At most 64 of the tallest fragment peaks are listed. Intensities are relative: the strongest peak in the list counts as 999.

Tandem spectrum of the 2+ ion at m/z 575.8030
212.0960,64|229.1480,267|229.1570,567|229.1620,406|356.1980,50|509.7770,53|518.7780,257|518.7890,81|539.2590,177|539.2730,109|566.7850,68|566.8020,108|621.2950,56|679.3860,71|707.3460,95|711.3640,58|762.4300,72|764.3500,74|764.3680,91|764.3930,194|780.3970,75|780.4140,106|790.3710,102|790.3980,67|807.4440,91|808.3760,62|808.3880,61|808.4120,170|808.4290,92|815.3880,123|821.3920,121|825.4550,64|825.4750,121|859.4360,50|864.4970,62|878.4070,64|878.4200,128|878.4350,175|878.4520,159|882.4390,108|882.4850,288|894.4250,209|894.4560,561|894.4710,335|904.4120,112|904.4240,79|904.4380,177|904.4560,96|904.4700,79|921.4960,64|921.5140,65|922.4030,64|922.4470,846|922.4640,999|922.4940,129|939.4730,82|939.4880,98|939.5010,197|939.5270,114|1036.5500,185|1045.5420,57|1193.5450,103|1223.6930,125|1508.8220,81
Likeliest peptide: GGPGGGRPGAGTPL (99%)
Modifications: none | Elemental formula: C48H79N17O16 | Calculated monoisotopic mass: 1149.5891 Da | Share of listed intensity explained: 50% | Backbone bonds with an ion: 8 of 13 | Protein: Tumor protein p63-regulated gene 1-like protein (TPRG1L, Q5T0D9) | Protein's organism: Homo sapiens | Precursor neutral mass: 1149.591 Da
Peak labels:
212.0960,64 b(3)|229.1480,267 unassigned|229.1570,567 y(2)|229.1620,406 unassigned|356.1980,50 unassigned|509.7770,53 y(12)-H2O²⁺|518.7780,257 y(12)²⁺|518.7890,81 unassigned|539.2590,177 unassigned|539.2730,109 b(7)|566.7850,68 unassigned|566.8020,108 parent-H2O²⁺|621.2950,56 unassigned|679.3860,71 unassigned|707.3460,95 unassigned|711.3640,58 unassigned|762.4300,72 unassigned|764.3500,74 unassigned|764.3680,91 b(10)|764.3930,194 unassigned|780.3970,75 unassigned|780.4140,106 unassigned|790.3710,102 unassigned|790.3980,67 unassigned|807.4440,91 y(9)-H2O|808.3760,62 unassigned|808.3880,61 unassigned|808.4120,170 unassigned|808.4290,92 y(9)-NH3|815.3880,123 unassigned|821.3920,121 b(11)|825.4550,64 y(9)|825.4750,121 unassigned|859.4360,50 unassigned|864.4970,62 y(10)-H2O|878.4070,64 unassigned|878.4200,128 unassigned|878.4350,175 unassigned|878.4520,159 unassigned|882.4390,108 unassigned|882.4850,288 y(10)|894.4250,209 unassigned|894.4560,561 a(12)|894.4710,335 unassigned|904.4120,112 unassigned|904.4240,79 unassigned|904.4380,177 b(12)-H2O|904.4560,96 unassigned|904.4700,79 unassigned|921.4960,64 y(11)-H2O|921.5140,65 unassigned|922.4030,64 unassigned|922.4470,846 b(12)|922.4640,999 y(11)-NH3|922.4940,129 unassigned|939.4730,82 unassigned|939.4880,98 unassigned|939.5010,197 y(11)|939.5270,114 unassigned|1036.5500,185 y(12)|1045.5420,57 unassigned|1193.5450,103 unassigned|1223.6930,125 unassigned|1508.8220,81 unassigned

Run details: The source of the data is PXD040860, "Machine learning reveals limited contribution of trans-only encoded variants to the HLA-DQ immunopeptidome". The sample derives from Homo sapiens. Recorded for this sample: run type: fraction series; strain: IHW09043; material: HLA-homozygous B lymphoblastoid cells; medium: RPMI with 15% fetal bovine serum and sodium pyruvate; extract: HLA-DQ-bound peptides (SPVL3 antibody affinity eluate); fraction: RP-HPLC fraction 17. Enzyme field: none; sample not digested. Spectra from TripleTOF 5600.